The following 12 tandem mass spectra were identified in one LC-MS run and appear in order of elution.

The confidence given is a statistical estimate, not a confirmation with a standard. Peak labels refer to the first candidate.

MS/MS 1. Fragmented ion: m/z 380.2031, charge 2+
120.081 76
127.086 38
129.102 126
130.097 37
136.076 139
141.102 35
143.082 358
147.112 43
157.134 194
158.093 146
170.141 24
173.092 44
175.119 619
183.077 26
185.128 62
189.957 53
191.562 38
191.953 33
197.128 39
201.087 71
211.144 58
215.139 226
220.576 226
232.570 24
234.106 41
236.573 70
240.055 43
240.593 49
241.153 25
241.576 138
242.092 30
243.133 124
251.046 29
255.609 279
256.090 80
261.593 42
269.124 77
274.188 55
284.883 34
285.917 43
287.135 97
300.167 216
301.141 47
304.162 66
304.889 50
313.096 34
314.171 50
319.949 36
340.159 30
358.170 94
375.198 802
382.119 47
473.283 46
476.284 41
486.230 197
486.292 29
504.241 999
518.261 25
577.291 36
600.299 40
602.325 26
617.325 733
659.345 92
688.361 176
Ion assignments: 175.12 y1; 304.16 y2; 375.20 y3; 504.24 y4; 617.33 y5; 688.36 y6; 143.08 b2; 158.09 y1-NH3; 287.14 y2-NH3; 358.17 y3-NH3; 486.23 y4-H2O; 600.30 y5-NH3; 157.13 internal-AL-CO; 173.09 internal-EA-CO; 183.08 internal-EA-H2O; 185.13 internal-AL; 201.09 internal-EA; 215.14 internal-LE-CO; 243.13 internal-LE; 314.17 internal-ALE
Proposed peptide: AALEAER - 0.99
Calculated monoisotopic mass: 758.3923 Da
Precursor error: -0.8 ppm
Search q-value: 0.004

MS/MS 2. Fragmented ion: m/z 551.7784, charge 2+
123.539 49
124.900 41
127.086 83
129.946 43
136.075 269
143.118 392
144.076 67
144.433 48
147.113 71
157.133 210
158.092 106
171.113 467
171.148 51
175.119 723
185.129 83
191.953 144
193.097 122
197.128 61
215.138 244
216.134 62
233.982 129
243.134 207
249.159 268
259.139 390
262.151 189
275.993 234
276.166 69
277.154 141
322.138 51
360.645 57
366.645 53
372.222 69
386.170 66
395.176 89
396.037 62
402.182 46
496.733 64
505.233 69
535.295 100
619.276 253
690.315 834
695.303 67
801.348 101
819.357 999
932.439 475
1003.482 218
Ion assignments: 175.12 y1; 262.15 y2; 505.23 y4; 619.28 y5; 690.32 y6; 819.36 y7; 932.44 y8; 1003.48 y9; 171.11 b2; 158.09 y1-NH3; 801.35 y7-H2O; 143.12 a2; 157.13 internal-AI-CO; 185.13 internal-AI; 215.14 internal-IE-CO; 243.13 internal-IE
Proposed peptide: VAIEANNESR - 0.99
Calculated monoisotopic mass: 1101.5415 Da
Precursor error: +0.7 ppm
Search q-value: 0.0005

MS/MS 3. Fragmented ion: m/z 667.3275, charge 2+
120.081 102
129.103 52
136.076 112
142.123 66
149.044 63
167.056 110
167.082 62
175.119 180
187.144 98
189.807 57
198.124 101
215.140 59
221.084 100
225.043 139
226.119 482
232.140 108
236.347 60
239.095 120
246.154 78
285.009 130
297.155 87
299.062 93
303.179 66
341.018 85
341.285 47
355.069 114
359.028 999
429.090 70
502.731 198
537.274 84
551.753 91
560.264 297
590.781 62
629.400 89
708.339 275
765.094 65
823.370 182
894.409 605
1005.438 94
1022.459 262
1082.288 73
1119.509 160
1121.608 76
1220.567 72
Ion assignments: 175.12 y1; 232.14 y2; 303.18 y3; 537.27 y5; 708.34 y7; 823.37 y8; 894.41 y9; 1022.46 y10; 1119.51 y11; 560.26 y11(2+); 1220.57 y12; 215.14 b2; 1005.44 y10-NH3; 502.73 y10-H2O(2+); 551.75 y11-NH3(2+); 187.14 a2; 198.12 internal-PQ-CO; 226.12 internal-PQ; 297.16 internal-PQA; 120.08 Imm-F
Proposed peptide: LTPQADGNSFAGR - 0.99
Calculated monoisotopic mass: 1332.6422 Da
Precursor error: -1.3 ppm
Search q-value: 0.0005

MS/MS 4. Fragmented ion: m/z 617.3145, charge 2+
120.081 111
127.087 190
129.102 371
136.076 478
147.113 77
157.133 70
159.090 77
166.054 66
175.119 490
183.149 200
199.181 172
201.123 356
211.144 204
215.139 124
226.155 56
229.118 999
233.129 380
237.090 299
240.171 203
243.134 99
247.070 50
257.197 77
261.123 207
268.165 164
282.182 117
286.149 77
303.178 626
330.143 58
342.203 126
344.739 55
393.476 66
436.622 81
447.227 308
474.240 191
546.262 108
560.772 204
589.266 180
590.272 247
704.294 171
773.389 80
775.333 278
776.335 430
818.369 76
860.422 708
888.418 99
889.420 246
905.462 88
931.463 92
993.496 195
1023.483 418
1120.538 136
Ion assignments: 175.12 y1; 303.18 y2; 546.26 y4; 773.39 y6; 860.42 y7; 1023.48 y8; 1120.54 y9; 560.77 y9(2+); 211.14 b2; 286.15 y2-NH3; 183.15 a2; 136.08 Imm-Y
Proposed peptide: IPYSNIQDQR - 0.99
Calculated monoisotopic mass: 1232.6149 Da
Precursor error: -0.4 ppm
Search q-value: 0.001

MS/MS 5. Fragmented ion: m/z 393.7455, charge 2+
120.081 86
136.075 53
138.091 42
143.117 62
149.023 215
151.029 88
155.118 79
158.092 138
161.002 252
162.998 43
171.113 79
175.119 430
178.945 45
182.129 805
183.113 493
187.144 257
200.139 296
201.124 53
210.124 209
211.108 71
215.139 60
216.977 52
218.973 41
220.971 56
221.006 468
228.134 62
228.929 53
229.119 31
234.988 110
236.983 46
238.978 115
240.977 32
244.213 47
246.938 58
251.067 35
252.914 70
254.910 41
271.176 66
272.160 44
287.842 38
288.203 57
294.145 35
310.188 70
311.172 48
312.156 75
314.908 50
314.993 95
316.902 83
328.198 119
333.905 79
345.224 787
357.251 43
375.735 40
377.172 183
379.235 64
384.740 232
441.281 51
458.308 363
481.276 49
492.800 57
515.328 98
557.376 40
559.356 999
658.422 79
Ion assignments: 175.12 y1; 288.20 y2; 345.22 y3; 458.31 y4; 559.36 y5; 658.42 y6; 228.13 b2; 158.09 y1-NH3; 271.18 y2-NH3; 328.20 y3-NH3; 441.28 y4-NH3; 210.12 b2-H2O; 211.11 b2-NH3; 311.17 b3-H2O; 312.16 b3-NH3; 481.28 b5-H2O; 200.14 a2; 384.74 parent-H2O(2+); 143.12 internal-LG-CO; 171.11 internal-LG; 183.11 internal-VT-H2O; 187.14 internal-TL-CO; 201.12 internal-VT; 215.14 internal-TL; 272.16 internal-TLG
Proposed peptide: QVTLGLR - 0.99
Calculated monoisotopic mass: 785.4759 Da
Precursor error: +0.6 ppm
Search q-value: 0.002

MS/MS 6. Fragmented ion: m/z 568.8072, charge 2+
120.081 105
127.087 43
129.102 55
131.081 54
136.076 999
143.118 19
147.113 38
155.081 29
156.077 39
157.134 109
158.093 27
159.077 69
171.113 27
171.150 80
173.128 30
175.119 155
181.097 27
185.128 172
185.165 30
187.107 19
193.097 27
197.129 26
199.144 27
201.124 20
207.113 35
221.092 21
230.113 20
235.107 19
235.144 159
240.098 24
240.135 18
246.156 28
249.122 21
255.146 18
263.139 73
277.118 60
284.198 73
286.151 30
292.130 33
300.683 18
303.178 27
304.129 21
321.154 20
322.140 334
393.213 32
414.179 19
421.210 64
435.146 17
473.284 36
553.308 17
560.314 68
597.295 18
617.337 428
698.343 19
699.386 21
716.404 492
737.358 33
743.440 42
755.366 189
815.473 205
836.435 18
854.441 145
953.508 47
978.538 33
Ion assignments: 175.12 y1; 246.16 y2; 303.18 y3; 473.28 y5; 560.31 y6; 617.34 y7; 716.40 y8; 815.47 y9; 978.54 y10; 159.08 b2; 322.14 b3; 421.21 b4; 158.09 y1-NH3; 286.15 y3-NH3; 304.13 b3-H2O; 131.08 a2; 393.21 a4; 143.12 internal-GL-CO; 171.11 internal-GL; 171.15 internal-VV-CO; 199.14 internal-VV; 207.11 internal-AY-CO; 235.11 internal-AY; 235.14 internal-YV-CO; 263.14 internal-YV; 136.08 Imm-Y
Proposed peptide: SAYVVGSGLGAR - 0.99
Calculated monoisotopic mass: 1135.5986 Da
Precursor error: +1.1 ppm
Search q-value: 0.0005

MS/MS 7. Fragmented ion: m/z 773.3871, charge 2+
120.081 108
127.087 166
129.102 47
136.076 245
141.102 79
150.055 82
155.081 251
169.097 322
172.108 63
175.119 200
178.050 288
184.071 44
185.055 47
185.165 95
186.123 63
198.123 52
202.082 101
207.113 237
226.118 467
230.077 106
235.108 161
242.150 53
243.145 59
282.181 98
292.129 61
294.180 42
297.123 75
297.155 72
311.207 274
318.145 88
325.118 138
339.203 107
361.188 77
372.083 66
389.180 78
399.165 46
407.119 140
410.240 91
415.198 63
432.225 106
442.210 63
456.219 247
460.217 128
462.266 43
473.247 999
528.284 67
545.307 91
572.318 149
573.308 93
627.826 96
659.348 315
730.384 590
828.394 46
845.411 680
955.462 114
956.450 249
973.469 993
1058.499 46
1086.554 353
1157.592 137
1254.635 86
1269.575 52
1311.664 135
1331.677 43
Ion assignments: 175.12 y1; 473.25 y4; 572.32 y5; 659.35 y6; 730.38 y7; 845.41 y8; 973.47 y9; 1086.55 y10; 1157.59 y11; 1254.64 y12; 627.83 y12(2+); 1311.66 y13; 235.11 b2; 292.13 b3; 389.18 b4; 460.22 b5; 573.31 b6; 456.22 y4-NH3; 955.46 y9-H2O; 442.21 b5-H2O; 956.45 b10-H2O; 207.11 a2; 361.19 a4; 432.23 a5; 545.31 a6; 127.09 internal-GP-CO; 141.10 internal-PA-CO; 155.08 internal-GP; 169.10 internal-PA; 184.07 internal-NS-H2O; 202.08 internal-NS; 226.12 internal-GPA; 242.15 internal-IQ; 282.18 internal-PAI; 318.15 internal-YGP; 339.20 internal-GPAI; 410.24 internal-PAIQ; 136.08 Imm-Y
Proposed peptide: AYGPAIQDASVPNSR - 0.99
Calculated monoisotopic mass: 1544.7583 Da
Precursor error: +0.9 ppm
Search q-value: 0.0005

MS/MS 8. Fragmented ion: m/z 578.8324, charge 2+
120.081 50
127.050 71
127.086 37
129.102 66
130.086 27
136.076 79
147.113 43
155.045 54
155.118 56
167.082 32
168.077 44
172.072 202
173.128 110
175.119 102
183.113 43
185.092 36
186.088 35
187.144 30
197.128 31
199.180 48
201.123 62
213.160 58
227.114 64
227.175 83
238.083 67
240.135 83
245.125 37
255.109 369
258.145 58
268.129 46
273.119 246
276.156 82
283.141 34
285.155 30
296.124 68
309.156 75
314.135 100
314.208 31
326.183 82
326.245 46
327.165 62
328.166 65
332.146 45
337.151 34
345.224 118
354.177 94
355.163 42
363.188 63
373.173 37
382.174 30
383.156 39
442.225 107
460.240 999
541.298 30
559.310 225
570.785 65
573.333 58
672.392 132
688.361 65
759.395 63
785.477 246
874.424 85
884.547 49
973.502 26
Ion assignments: 147.11 y1; 276.16 y2; 363.19 y3; 460.24 y4; 559.31 y5; 672.39 y6; 785.48 y7; 884.55 y8; 172.07 b2; 273.12 b3; 129.10 y1-H2O; 130.09 y1-NH3; 258.15 y2-H2O; 442.23 y4-H2O; 541.30 y5-H2O; 155.05 b2-NH3; 255.11 b3-H2O; 354.18 b4-H2O; 355.16 b4-NH3; 245.13 a3; 167.08 internal-PS-H2O; 173.13 internal-TV-CO; 183.11 internal-TV-H2O; 185.09 internal-PS; 197.13 internal-VP; 199.18 internal-LI-CO; 201.12 internal-TV; 213.16 internal-VL; 227.18 internal-LI; 296.12 internal-PSE-H2O; 314.14 internal-PSE; 314.21 internal-TVL; 326.25 internal-VLI
Proposed peptide: GNTVLIVPSEK - 0.99
Calculated monoisotopic mass: 1155.6499 Da
Precursor error: +0.3 ppm
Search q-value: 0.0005

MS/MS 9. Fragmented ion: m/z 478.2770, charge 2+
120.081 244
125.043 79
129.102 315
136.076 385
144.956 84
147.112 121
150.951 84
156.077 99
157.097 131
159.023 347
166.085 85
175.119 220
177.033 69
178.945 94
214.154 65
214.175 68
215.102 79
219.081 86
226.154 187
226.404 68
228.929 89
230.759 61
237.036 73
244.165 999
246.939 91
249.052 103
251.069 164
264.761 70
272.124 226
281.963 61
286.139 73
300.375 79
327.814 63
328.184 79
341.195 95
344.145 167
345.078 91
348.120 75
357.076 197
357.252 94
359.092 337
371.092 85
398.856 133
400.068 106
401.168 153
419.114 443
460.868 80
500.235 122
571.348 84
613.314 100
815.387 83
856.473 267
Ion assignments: 147.11 y1; 244.17 y2; 357.25 y3; 571.35 y5; 856.47 y8; 157.10 b2; 272.12 b3; 500.24 b5; 226.15 y2-H2O; 129.10 a2; 286.14 internal-GDL; 328.18 internal-LDV; 344.15 internal-DLD; 401.17 internal-GDLD
Proposed peptide: VGDLDVLPK - 0.99
Calculated monoisotopic mass: 954.5386 Da
Precursor error: +0.9 ppm
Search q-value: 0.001

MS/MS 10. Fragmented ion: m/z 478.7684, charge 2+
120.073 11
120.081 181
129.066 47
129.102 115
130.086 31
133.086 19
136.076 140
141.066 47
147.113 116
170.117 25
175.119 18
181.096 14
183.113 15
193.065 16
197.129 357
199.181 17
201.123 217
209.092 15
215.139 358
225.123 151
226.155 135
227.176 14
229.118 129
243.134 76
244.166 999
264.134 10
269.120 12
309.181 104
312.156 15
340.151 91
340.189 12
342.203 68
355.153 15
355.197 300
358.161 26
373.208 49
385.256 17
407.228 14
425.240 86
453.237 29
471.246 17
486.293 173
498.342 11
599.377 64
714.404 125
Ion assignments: 147.11 y1; 244.17 y2; 373.21 y3; 486.29 y4; 599.38 y5; 714.40 y6; 243.13 b2; 358.16 b3; 471.25 b4; 129.10 y1-H2O; 130.09 y1-NH3; 226.16 y2-H2O; 355.20 y3-H2O; 225.12 b2-H2O; 340.15 b3-H2O; 453.24 b4-H2O; 215.14 a2; 199.18 internal-IL-CO; 201.12 internal-LD-CO; 227.18 internal-IL; 229.12 internal-LD; 340.19 internal-LEP; 342.20 internal-LDI
Proposed peptide: ELDILEPK - 0.99
Calculated monoisotopic mass: 955.5226 Da
Precursor error: -0.4 ppm
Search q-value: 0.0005

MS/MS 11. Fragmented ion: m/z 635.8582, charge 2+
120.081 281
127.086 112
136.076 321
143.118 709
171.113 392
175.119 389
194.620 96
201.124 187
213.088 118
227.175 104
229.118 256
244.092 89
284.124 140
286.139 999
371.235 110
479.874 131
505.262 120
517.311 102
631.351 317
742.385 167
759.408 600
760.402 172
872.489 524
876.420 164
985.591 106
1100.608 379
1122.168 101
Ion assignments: 175.12 y1; 517.31 y4; 631.35 y5; 759.41 y6; 872.49 y7; 985.59 y8; 1100.61 y9; 171.11 b2; 286.14 b3; 742.39 y6-NH3; 143.12 a2; 201.12 internal-DL-CO; 227.18 internal-LL; 229.12 internal-DL
Proposed peptide: AVDLLQNTLQR - 0.99
Calculated monoisotopic mass: 1269.7041 Da
Precursor error: -1.8 ppm
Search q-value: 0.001

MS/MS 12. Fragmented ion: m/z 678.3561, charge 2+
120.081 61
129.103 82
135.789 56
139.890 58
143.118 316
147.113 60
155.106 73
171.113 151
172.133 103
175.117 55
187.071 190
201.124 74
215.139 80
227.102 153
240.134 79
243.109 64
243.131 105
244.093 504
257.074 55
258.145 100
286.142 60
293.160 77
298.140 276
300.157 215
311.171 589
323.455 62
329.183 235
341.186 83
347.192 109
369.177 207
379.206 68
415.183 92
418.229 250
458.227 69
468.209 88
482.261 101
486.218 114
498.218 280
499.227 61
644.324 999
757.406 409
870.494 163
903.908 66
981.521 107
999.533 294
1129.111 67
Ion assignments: 147.11 y1; 347.19 y3; 418.23 y4; 644.32 y6; 757.41 y7; 379.21 y7(2+); 870.49 y8; 999.53 y9; 187.07 b2; 244.09 b3; 486.22 b5; 129.10 y1-H2O; 258.15 y2-H2O; 329.18 y3-H2O; 981.52 y9-H2O; 468.21 b5-H2O; 458.23 a5; 143.12 internal-GI-CO; 171.11 internal-GI; 227.10 internal-PE; 286.14 internal-DGI; 298.14 internal-PEA; 300.16 internal-GIE; 369.18 internal-PEAA; 415.18 internal-DGIE; 498.22 internal-PEAAE
Proposed peptide: ADGIEILPEAAEK - 0.99
Calculated monoisotopic mass: 1354.6980 Da
Precursor error: -0.3 ppm
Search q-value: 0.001

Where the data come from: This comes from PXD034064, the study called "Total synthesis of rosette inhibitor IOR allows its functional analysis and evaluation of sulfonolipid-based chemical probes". The study examines the function and protein binding partners of the bacterial sulfonolipid IOR-1A, an inhibitor of rosette formation in the choanoflagellate Salpingoeca rosetta. Synthetic photoaffinity IOR probes were applied to live cells or lysates of S. rosetta and of the bacteria Algoriphagus machipongonensis and Echinicola pacifica. After UV crosslinking, probe-bound proteins were enriched and identified by chemical proteomics. The digestion used trypsin.